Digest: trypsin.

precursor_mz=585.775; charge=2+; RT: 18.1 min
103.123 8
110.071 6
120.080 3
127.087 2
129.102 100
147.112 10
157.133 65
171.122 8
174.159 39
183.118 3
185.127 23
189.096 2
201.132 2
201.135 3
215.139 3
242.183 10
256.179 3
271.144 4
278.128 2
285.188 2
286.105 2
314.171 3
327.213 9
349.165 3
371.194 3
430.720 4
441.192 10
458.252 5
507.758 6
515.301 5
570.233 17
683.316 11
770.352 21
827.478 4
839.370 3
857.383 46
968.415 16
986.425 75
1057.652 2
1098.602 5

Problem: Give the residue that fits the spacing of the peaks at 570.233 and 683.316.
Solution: The spacing comes out at 113.083. That corresponds to leucine or isoleucine (L/I), residue mass 113.084.

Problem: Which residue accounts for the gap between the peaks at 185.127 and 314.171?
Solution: gap=129.044; residue=glutamate (E); residue mass=129.043

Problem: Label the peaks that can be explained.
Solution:
ion	m/z
y8	986.425
a2	157.133
y7	857.383
b2	185.127
y6	770.352
y4	570.233
y8-H2O	968.415
y5	683.316
y3	441.192
b3	314.171
y7-H2O	839.370
y2	278.128

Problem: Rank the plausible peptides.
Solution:
- AIESSIEYCR (confidence 99%)

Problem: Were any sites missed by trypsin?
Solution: No missed sites.

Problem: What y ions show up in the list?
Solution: y2, y3, y4, y5, y6, y7 and y8.

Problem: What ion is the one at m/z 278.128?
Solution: m/z: 278.128 | Ion: y2 | Description: the last 2 residues (CR), charge 1+